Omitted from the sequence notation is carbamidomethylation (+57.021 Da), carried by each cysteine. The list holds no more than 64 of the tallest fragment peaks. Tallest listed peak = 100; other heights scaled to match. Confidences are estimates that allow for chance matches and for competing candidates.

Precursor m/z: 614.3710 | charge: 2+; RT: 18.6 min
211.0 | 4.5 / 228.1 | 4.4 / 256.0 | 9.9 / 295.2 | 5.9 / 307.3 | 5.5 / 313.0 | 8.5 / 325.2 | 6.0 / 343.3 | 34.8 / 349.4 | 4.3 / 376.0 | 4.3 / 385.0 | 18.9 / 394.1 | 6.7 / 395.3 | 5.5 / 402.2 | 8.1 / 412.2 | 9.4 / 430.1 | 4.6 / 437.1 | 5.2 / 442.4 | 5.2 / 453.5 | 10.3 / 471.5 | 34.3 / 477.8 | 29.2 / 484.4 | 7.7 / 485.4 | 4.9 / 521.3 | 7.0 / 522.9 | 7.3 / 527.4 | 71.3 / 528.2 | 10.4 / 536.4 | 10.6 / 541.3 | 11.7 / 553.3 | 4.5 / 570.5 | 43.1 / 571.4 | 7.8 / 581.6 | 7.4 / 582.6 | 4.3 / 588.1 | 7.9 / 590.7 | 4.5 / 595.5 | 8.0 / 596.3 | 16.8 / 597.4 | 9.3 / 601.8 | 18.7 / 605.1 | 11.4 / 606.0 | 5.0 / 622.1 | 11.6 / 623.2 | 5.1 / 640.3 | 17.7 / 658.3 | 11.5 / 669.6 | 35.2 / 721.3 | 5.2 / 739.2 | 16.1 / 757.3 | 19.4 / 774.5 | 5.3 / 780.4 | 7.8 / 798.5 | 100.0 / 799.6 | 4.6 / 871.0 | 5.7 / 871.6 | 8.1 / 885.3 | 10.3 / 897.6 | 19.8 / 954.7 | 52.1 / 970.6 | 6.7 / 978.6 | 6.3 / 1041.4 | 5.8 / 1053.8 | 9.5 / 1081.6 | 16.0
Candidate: SSVGVEVVKPVK
Confidence in the match: 0.99
Mods: none | Monoisotopic mass: 1226.7234 Da | Precursor error: +3.3 ppm | Cleavages seen: 9 of 11 | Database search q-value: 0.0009 | Measured neutral mass: 1226.727 Da
Peak assignments: {"313.0": "b4-H2O", "325.2": "y3-H2O", "343.3": "y3", "402.2": "a5", "412.2": "b5-H2O", "430.1": "b5", "471.5": "y4", "477.8": "y9++", "527.4": "y10++", "541.3": "b6-H2O or b11++", "570.5": "y5", "571.4": "y5 M+1", "640.3": "b7-H2O", "658.3": "b7", "669.6": "y6", "757.3": "b8", "780.4": "y7-H2O", "798.5": "y7", "799.6": "y7 M+1", "897.6": "y8", "954.7": "y9", "1053.8": "y10", "1081.6": "b11"}

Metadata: Cells harvested by centrifugation; 100 µg total protein digested per sample; peptides separated into eight fractions, each analysed by LC-MS/MS on LTQ Orbitrap Elite. Sample conditions: organism: Thraustochytrium sp; strain: ATCC 26185; material: cells; treatment: NaCl 0 g/L. Digested with trypsin. How were the ions fragmented? By CID. Low-resolution MS/MS; allow 0.5 m/z on fragment masses.